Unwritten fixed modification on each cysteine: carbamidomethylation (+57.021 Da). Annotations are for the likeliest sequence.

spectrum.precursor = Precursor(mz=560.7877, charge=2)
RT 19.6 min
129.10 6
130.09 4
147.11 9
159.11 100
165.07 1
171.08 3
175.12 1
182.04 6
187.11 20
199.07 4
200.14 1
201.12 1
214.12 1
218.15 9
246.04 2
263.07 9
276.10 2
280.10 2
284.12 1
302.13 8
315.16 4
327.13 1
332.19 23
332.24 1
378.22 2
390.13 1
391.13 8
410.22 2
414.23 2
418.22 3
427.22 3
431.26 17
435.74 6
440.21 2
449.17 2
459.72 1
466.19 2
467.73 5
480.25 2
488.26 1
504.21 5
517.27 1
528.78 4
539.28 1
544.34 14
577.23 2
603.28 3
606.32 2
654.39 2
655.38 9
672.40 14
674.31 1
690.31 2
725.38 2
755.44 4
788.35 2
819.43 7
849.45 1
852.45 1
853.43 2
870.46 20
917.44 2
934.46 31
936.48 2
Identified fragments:
y1-18: 129.10
y1-17: 130.09
y1: 147.11
a2: 159.11
b2: 187.11
y2-18: 200.14
y2-17: 201.12
VN internal: 214.12
y2: 218.15
DM(+15.99) internal: 263.07
M(+15.99)Q internal: 276.10
b3-18: 284.12
b3: 302.13
y3-17: 315.16
y3: 332.19
y7-64^2: 378.22
DM(+15.99)Q internal: 391.13
y7^2: 410.22
y4-17: 414.23
y4: 431.26
y8-64^2: 435.74
b4: 449.17
y8^2: 467.73
DM(+15.99)QL internal: 504.21
y9^2: 517.27
prec-64^2: 528.78
y5: 544.34
b5: 577.23
y6-17: 655.38
y6: 672.40
b6: 690.31
b7-64: 725.38
y7-64: 755.44
y7: 819.43
y8-64: 870.46
y8-17: 917.44
y8: 934.46
Candidates:
#1 SVDM(+15.99)QLVNAK	99%
Mods: oxidation on M4
Monoisotopic mass: 1119.5594 Da
Mass error: +1.3 ppm
Matched intensity: 87%
Bonds covered: 9 of 9
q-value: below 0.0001
Neutral mass: 1119.561 Da
Order not fixed by the main ion series: none

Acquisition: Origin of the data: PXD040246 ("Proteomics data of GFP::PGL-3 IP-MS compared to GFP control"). In terms of species, the sample is from Caenorhabditis elegans. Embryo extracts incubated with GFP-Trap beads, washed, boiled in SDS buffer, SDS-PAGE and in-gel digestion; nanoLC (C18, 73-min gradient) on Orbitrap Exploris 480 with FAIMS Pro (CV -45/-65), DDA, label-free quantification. The sample: material: embryos; treatment: heat stress (26 °C); extract: GFP-Trap immunoprecipitation. The protease used was trypsin. Spectra were acquired by HCD fragmentation; the instrument was Orbitrap Exploris 480.